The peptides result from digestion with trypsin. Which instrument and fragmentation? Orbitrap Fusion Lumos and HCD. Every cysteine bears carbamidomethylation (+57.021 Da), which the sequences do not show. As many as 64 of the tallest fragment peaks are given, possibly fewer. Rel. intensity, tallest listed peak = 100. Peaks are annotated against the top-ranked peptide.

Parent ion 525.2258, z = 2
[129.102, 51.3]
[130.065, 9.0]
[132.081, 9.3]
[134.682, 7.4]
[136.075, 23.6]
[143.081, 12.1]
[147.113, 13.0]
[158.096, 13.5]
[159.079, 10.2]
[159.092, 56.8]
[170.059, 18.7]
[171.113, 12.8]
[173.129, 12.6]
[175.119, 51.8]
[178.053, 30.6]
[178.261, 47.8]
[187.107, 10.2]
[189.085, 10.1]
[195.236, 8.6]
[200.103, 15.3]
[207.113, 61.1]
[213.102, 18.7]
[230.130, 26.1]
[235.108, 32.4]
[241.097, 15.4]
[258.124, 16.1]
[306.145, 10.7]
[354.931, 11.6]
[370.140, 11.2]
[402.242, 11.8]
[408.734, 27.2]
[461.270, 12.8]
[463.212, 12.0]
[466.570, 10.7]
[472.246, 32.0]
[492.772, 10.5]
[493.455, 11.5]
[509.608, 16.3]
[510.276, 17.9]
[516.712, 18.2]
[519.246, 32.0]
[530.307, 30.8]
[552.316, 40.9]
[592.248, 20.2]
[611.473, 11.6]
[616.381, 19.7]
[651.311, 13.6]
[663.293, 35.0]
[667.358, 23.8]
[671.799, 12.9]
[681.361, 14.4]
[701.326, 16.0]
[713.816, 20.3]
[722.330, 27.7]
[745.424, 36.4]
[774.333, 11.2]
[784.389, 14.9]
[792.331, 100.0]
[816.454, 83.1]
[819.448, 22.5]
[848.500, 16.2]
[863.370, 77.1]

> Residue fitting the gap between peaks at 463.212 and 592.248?
gap=129.036; residue=glutamate (E); residue mass=129.043

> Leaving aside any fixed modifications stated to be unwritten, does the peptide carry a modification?
No, there is none to report.

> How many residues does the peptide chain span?
8 residues long.

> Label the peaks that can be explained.
159.092 immonium W, 175.119 y1+, 230.130 a2+, 258.124 b2+, 463.212 y3+, 516.712 parent-NH3++, 592.248 y4+, 663.293 y5+, 774.333 y6-H2O+, 792.331 y6+, 863.370 y7+

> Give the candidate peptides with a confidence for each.
WAEAECQR
ID confidence: 0.99

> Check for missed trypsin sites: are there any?
Missed cleavages: none.